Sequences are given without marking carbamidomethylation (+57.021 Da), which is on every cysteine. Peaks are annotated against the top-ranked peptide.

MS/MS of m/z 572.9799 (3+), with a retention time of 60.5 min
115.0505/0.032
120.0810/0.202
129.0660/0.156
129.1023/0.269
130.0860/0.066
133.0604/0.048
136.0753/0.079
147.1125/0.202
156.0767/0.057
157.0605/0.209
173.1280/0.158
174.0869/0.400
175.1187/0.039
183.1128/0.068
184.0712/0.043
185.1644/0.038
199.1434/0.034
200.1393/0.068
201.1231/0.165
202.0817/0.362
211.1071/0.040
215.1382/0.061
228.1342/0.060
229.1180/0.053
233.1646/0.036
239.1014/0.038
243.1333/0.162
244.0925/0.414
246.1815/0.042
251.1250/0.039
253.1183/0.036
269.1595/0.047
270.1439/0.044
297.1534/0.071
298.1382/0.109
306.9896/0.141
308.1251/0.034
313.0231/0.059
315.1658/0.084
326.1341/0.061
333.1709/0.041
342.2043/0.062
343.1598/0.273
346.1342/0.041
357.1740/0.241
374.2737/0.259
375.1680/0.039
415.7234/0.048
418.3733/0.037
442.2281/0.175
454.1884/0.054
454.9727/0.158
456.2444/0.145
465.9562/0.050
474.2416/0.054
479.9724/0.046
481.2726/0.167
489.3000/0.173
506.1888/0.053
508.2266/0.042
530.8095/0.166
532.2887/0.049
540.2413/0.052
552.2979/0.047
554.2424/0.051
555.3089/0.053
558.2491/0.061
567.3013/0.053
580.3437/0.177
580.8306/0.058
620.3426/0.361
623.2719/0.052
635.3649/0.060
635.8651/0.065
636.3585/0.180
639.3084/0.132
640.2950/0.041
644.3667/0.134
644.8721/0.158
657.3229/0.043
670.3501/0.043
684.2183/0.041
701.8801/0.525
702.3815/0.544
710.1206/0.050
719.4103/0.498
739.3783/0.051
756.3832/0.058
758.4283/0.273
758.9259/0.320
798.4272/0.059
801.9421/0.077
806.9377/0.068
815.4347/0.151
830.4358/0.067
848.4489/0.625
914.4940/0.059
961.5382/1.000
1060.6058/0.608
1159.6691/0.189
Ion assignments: 147.1125 = y1+ +K; 246.1815 = y2+ +V; 374.2737 = y3+ +K; 489.3000 = y4+ +D; 620.3426 = y5+ +M; 719.4103 = y6+ +V; 848.4489 = y7+ +E; 961.5382 = y8+ +L; 481.2726 = y8++; 1060.6058 = y9+ +V; 530.8095 = y9++; 1159.6691 = y10+ +V; 580.3437 = y10++; 644.3667 = y11++ +Q; 701.8801 = y12++ +D; 758.4283 = y13++ +L; 801.9421 = y14++ +S; 202.0817 = b2+ +NS; 315.1658 = b3+ +L; 558.2491 = b5+ +DQ; 657.3229 = b6+ +V; 756.3832 = b7+ +V; 129.1023 = y1-H2O+; 130.0860 = y1-NH3+; 702.3815 = y6-NH3+; 830.4358 = y7-H2O+; 415.7234 = y7-H2O++; 635.3649 = y11-H2O++; 635.8651 = y11-NH3++; 184.0712 = b2-H2O+; 297.1534 = b3-H2O+; 298.1382 = b3-NH3+; 540.2413 = b5-H2O+; 639.3084 = b6-H2O+; 640.2950 = b6-NH3+; 174.0869 = a2+; 567.3013 = prec-NH3+++; 173.1280 = internal SL-CO; 183.1128 = internal SL-H2O; 199.1434 = internal VV; 200.1393 = internal QV-CO; 201.1231 = internal SL; 215.1382 = internal LE-CO; 228.1342 = internal QV; 229.1180 = internal LD; 243.1333 = internal LE; 244.0925 = internal DQ; 342.2043 = internal VLE; 343.1598 = internal DQV; 357.1740 = internal LDQ; 375.1680 = internal MDK; 442.2281 = internal DQVV; 456.2444 = internal LDQV; 644.8721 = y11++ 13C; 758.9259 = y13++ 13C
Interpretation: NSLDQVVLEVMDKVK (prob. 99%)
Mods: none | Formula: C74H129N19O25S | Monoisotopic mass: 1715.9128 Da | Matched intensity: 78% | Cleavages seen: 14 of 14 | Protein: Protein TESPA1 (TESPA1, A2RU30) | Taxon: Homo sapiens | Neutral mass: 1715.918 Da

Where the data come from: The biological material was derived from Homo sapiens. The sample was digested using trypsin. Frag. method: HCD.